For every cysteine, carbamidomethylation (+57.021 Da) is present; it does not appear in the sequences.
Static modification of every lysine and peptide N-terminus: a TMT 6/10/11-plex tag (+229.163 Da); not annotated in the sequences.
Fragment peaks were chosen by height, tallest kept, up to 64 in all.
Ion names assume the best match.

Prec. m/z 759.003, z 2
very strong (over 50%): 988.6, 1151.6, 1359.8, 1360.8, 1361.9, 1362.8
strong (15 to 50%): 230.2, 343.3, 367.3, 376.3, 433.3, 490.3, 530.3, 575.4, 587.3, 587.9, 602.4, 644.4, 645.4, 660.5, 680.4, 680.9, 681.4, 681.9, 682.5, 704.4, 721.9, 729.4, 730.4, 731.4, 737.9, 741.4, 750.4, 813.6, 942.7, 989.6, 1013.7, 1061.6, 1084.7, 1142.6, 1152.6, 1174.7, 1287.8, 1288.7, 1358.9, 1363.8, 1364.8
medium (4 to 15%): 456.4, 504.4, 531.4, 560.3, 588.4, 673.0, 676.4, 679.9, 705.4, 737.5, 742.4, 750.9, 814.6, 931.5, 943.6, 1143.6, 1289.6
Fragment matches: 942.7 (b4) | 1061.6 (y6) | 575.4 (y4) | 704.4 (y5) | 587.9 (y7++) | 376.3 (y1) | 343.3 (b1) | 433.3 (y2) | 813.6 (b3) | 1084.7 (b6) | 1174.7 (y7) | 1013.7 (b5) | 504.4 (y3) | 943.6 (b4 isotope) | 456.4 (b2) | 705.4 (y5 isotope)
Likeliest peptide: LIKEAAGK 0.99
Modified residues: only the fixed ones | Elemental formula: C61[13C]12H128N13[15N]3O17 | Monoisotopic mass: 1515.9957 Da | Observed mass: 1515.991 Da | Residues whose order the peaks leave open: none

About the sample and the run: Species listed for the study: Homo sapiens and Bos taurus. Sample details: material: eye lens; extract: tryptic peptides, high-pH reversed-phase fraction; fraction: 4. Enzymatic digestion was performed using trypsin. MS/MS on Orbitrap Fusion Lumos, fragmentation by CID. Fragment masses are of low resolution, good to about 0.5 m/z.